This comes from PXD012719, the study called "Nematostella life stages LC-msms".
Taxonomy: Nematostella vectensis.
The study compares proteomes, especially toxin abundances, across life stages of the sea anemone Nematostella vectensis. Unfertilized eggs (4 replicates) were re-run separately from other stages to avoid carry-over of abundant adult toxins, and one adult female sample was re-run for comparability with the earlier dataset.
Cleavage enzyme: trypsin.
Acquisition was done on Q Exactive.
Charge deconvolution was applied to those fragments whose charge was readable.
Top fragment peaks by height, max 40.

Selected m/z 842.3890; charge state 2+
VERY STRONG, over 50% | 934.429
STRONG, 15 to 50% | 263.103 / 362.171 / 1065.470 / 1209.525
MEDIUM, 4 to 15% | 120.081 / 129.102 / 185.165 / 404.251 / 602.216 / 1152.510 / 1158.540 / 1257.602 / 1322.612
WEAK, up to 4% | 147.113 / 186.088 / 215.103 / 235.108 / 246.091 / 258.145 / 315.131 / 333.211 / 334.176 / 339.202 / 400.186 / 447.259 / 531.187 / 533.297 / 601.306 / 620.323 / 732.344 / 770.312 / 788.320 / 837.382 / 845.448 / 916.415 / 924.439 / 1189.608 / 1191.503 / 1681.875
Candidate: FDVLGSMPGC(cam)SEASVK (prob. 0.99)
Elemental formula: C71H114N18O25S2 | Monoisotopic mass: 1682.7644 Da | Error: -0.6 ppm | Matched intensity: 83% | Bond coverage: 12 of 15 | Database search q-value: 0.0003 | Species: Nematostella vectensis
Peak assignments:
120.081 imm(F)
129.102 y1-H2O
147.113 y1
215.103 int(DV)
235.108 a2
258.145 int(LGS)
263.103 b2
333.211 y3
334.176 a3
362.171 b3
404.251 y4
531.187 int(PGC(cam)SE)
533.297 y5
620.323 y6
732.344 b7-H2O
837.382 y8
916.415 y9-H2O
934.429 y9
1065.470 y10
1152.510 y11
1191.503 y12-H2O
1209.525 y12
1322.612 y13